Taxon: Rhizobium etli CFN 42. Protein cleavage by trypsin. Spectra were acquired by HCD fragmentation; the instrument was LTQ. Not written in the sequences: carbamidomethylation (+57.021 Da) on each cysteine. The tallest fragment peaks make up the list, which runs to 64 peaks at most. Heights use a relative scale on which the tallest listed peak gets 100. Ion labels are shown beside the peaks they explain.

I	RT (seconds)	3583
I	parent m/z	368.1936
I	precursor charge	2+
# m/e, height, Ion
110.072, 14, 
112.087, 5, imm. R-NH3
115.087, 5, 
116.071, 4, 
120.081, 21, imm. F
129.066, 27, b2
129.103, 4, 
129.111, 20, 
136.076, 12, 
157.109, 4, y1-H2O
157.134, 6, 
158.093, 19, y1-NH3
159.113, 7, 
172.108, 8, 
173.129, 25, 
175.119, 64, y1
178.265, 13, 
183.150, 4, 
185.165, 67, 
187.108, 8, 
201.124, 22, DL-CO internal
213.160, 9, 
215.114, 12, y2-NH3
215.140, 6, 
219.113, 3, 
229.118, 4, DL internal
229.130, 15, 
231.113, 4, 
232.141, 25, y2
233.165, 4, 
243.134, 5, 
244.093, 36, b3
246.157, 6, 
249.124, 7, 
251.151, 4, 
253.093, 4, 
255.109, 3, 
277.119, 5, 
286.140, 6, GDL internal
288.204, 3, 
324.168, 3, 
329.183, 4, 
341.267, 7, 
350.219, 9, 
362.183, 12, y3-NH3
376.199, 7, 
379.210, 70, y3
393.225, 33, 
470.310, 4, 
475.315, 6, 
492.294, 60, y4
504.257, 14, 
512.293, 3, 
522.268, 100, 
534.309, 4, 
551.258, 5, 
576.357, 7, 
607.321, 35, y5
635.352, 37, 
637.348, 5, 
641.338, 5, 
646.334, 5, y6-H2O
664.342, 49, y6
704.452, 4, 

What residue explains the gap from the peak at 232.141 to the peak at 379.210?
The gap equals 147.069 and corresponds to phenylalanine (F), which has a residue mass of 147.068.

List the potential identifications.
1. AGDLFGR [secure]

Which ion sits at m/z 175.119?
m/z 175.119 corresponds to y1, i.e. the last residue (R), charge 1+.

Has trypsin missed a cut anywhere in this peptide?
The peptide contains none.

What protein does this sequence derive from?
diguanylate cyclase (RHE_CH02345, Q2K7R1), residues 243 to 249.